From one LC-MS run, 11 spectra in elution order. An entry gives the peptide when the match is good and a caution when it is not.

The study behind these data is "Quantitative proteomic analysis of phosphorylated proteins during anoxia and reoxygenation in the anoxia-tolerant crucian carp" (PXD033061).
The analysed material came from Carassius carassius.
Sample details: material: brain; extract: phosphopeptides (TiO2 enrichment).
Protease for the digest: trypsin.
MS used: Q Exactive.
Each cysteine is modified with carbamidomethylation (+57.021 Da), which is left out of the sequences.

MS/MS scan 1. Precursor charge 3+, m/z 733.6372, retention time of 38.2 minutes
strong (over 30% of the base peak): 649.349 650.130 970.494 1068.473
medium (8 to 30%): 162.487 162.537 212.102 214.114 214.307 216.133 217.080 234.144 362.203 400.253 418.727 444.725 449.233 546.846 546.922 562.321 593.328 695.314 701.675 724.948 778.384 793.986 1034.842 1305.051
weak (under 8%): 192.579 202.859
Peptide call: KSSS[Phospho]FEDTDTDQESLSGASK (very low); alternatively KS[Phospho]SSFEDTDTDQESLSGASK (very low); alternatively KSS[Phospho]SFEDTDTDQESLSGASK (very low); alternatively KSSSFEDT[Phospho]DTDQESLSGASK (very low)
Peaks accounted for for the leading candidate: 216.133 = b2+; 234.144 = y2+; 362.203 = y4+; 444.725 = y9-H2O++; 449.233 = y5+; 562.321 = y6+; 649.349 = y7+; 778.384 = y8+

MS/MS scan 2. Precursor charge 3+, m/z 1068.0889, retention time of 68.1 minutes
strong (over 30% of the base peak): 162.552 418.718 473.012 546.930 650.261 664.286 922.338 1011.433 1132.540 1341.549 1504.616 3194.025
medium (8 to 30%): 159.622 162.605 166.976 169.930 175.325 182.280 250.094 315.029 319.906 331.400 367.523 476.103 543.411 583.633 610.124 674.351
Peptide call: RTDS[Phospho]THSSNESEWTYNSEFAESEEGSR (very low); alternatively RTDSTHS[Phospho]SNESEWTYNSEFAESEEGSR (very low); alternatively RTDSTHSS[Phospho]NESEWTYNSEFAESEEGSR (very low); alternatively RTDSTHSSNES[Phospho]EWTYNSEFAESEEGSR (very low)
Peaks accounted for for the leading candidate: 664.286 = y6+; 922.338 = b15-H2O++; 1011.433 = y9+; 1341.549 = y12+; 1504.616 = y13+

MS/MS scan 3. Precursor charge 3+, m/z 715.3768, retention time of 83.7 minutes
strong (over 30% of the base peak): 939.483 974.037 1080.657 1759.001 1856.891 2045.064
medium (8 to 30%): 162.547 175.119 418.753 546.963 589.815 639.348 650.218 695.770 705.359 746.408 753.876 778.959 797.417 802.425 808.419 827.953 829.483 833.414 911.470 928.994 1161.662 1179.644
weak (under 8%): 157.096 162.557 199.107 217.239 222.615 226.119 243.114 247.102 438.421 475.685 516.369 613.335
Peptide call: VGMTTYTIVPQKS[Phospho]LEKLR (high)
Peaks accounted for: 157.096 = b2+; 175.119 = y1+; 226.119 = int(PQ); 589.815 = y9++; 639.348 = y10++; 746.408 = y12++; 778.959 = y13-H3PO4++; 827.953 = y13++; 829.483 = y14-H3PO4++; 928.994 = y15++; 974.037 = y17-H3PO4++; 1080.657 = y9-H3PO4+; 1759.001 = y15-H3PO4+; 1856.891 = b16+; 2045.064 = y17+

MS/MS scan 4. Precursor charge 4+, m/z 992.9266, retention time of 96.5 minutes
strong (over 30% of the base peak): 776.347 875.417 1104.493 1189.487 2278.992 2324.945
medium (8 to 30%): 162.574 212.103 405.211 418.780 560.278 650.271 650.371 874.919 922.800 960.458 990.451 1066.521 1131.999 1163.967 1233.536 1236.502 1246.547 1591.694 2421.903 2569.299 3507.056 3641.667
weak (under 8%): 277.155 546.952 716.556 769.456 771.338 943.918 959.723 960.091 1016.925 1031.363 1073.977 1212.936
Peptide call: S[Phospho]VVGHDVNVKVESEGDDWETDPNFENDVSEQEQR (medium); alternatively SVVGHDVNVKVES[Phospho]EGDDWETDPNFENDVSEQEQR (very low)
Peaks accounted for for the leading candidate: 212.103 = int(PN); 560.278 = y4+; 776.347 = y6+; 874.919 = b17-H3PO4++; 875.417 = y7+; 990.451 = y8+; 1016.925 = b18++; 1104.493 = y9+; 1131.999 = b20++; 1189.487 = b21++; 1233.536 = y10+; 1591.694 = y13+

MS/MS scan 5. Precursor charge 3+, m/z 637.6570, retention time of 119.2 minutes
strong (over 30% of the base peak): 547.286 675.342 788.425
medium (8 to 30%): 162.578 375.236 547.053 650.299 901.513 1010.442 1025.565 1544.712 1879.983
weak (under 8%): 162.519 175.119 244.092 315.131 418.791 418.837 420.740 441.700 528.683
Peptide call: S[Phospho]KSLSLADQILQGDSLR (very low); alternatively SKSLS[Phospho]LADQILQGDSLR (very low); alternatively SKS[Phospho]LSLADQILQGDSLR (very low)
Peaks accounted for for the leading candidate: 175.119 = y1+; 244.092 = int(DQ); 315.131 = int(ADQ); 375.236 = y3+; 441.700 = b8++; 547.286 = y5+; 675.342 = y6+; 788.425 = y7+; 901.513 = y8+; 1010.442 = b9+; 1025.565 = b10-H3PO4+

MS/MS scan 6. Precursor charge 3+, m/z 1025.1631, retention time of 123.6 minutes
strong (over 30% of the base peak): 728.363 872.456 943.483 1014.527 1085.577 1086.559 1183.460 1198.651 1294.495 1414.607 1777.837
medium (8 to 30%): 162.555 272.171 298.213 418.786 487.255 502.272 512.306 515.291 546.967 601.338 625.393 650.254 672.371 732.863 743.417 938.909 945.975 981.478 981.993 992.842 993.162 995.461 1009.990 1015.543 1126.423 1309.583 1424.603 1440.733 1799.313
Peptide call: S[Phospho]QSKGSVTQAHLEEAGNAIAAAEAAVQQAR (medium); alternatively SQSKGS[Phospho]VTQAHLEEAGNAIAAAEAAVQQAR (very low); alternatively SQS[Phospho]KGSVTQAHLEEAGNAIAAAEAAVQQAR (very low)
Peaks accounted for for the leading candidate: 502.272 = y4+; 601.338 = y5+; 672.371 = y6+; 732.863 = b14-H3PO4++; 743.417 = y7+; 872.456 = y8+; 943.483 = y9+; 945.975 = b19-H3PO4++; 981.478 = b20-H3PO4++; 1014.527 = y10+; 1085.577 = y11+; 1198.651 = y12+; 1440.733 = y15+; 1777.837 = b18-H3PO4+

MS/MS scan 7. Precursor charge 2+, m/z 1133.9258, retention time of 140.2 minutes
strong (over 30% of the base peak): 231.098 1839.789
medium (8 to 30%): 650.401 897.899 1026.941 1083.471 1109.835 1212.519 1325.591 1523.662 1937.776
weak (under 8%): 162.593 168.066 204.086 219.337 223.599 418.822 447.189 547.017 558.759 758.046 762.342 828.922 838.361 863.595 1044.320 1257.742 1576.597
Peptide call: [Gln->pyro-Glu]-QSQPSTAREDELS[Phospho]ETS[Phospho]FPD (medium); alternatively [Gln->pyro-Glu]-QSQPSTAREDELS[Phospho]ET[Phospho]SFPD (very low)
Peaks accounted for for the leading candidate: 231.098 = y2+; 447.189 = y4-H3PO4+; 762.342 = b14-H3PO4++; 1083.471 = b10+; 1212.519 = b11+; 1325.591 = b12+; 1523.662 = b14-H3PO4+

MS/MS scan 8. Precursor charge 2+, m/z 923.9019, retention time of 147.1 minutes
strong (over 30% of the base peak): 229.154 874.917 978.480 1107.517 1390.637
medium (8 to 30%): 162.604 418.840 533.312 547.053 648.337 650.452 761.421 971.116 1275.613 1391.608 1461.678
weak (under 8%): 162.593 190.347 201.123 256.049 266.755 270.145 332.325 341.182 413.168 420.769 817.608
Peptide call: LSSADS[Phospho]VEGCLDCLLK (fairly high); alternatively LSS[Phospho]ADSVEGCLDCLLK (very low)
Peaks accounted for for the leading candidate: 201.123 = b2+; 270.145 = b3-H2O+; 341.182 = b4-H2O+; 533.312 = y4+; 648.337 = y5+; 761.421 = y6+; 874.917 = p-H3PO4++; 978.480 = y8+; 1107.517 = y9+; 1275.613 = y11-H3PO4+; 1390.637 = y12-H3PO4+; 1461.678 = y13-H3PO4+

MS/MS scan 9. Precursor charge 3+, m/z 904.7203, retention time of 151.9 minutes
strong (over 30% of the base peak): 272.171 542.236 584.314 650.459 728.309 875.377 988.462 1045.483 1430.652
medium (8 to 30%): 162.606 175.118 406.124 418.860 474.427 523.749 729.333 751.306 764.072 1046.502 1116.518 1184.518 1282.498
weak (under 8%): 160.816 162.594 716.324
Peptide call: [Acetyl]-ASHGFWFLGAENASGDGSQS[Phospho]PNTPR (fairly high)
Peaks accounted for: 175.118 = y1+; 272.171 = y2+; 542.236 = b5+; 584.314 = y5+; 728.309 = b6+; 751.306 = y6+; 875.377 = b7+; 988.462 = b8+; 1045.483 = b9+; 1116.518 = b10+; 1184.518 = y12-H3PO4+; 1282.498 = y12+; 1430.652 = b13+

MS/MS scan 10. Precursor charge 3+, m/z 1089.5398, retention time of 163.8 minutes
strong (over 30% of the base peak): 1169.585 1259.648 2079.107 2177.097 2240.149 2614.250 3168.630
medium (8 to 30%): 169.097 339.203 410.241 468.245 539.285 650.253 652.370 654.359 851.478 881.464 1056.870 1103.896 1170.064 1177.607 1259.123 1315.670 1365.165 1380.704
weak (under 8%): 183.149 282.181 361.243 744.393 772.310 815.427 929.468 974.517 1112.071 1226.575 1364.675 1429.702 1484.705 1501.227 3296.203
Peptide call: APIQELYNPALESVASLDDLQRS[Phospho]WETLK (low); alternatively APIQELYNPALESVAS[Phospho]LDDLQRSWETLK (very low); alternatively APIQELYNPALES[Phospho]VASLDDLQRSWETLK (very low)
Peaks accounted for for the leading candidate: 169.097 = b2+; 282.181 = b3+; 339.203 = int(PIQ); 361.243 = y3+; 410.241 = b4+; 468.245 = int(PIQE); 539.285 = b5+; 652.370 = b6+; 744.393 = int(PIQELY); 815.427 = b7+; 929.468 = b8+; 1056.870 = p-H3PO4+++; 1169.585 = y20++; 1177.607 = y21-H3PO4++; 1226.575 = y21++; 1259.123 = y22-H3PO4++; 1315.670 = y23-H3PO4++; 1364.675 = y23++; 1365.165 = y23++ iso1; 1484.705 = y25-NH3++; 2240.149 = y20-H3PO4+

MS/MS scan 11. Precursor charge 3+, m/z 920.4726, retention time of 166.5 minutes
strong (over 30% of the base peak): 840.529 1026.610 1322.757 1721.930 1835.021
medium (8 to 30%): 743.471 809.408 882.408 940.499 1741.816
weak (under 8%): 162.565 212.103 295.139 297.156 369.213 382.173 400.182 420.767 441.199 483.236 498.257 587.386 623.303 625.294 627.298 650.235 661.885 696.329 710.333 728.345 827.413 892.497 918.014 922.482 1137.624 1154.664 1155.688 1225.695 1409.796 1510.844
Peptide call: S[Phospho]VSIEETVLPNTSPAQWPGVSVLLR (medium); alternatively SVS[Phospho]IEETVLPNTSPAQWPGVSVLLR (very low); alternatively SVSIEET[Phospho]VLPNTSPAQWPGVSVLLR (very low)
Peaks accounted for for the leading candidate: 212.103 = int(PN); 297.156 = int(PAQ); 369.213 = b4-H3PO4+; 400.182 = int(PNTS); 420.767 = y8++; 483.236 = int(PAQW); 498.257 = b5-H3PO4+; 587.386 = y5+; 627.298 = b6-H3PO4+; 661.885 = y12++; 728.345 = b7-H3PO4+; 743.471 = y7+; 827.413 = b8-H3PO4+; 840.529 = y8+; 918.014 = y17++; 940.499 = b9-H3PO4+; 1026.610 = y9+; 1137.624 = y10-NH3+; 1154.664 = y10+; 1225.695 = y11+; 1322.757 = y12+; 1409.796 = y13+; 1510.844 = y14+; 1721.930 = y16+; 1835.021 = y17+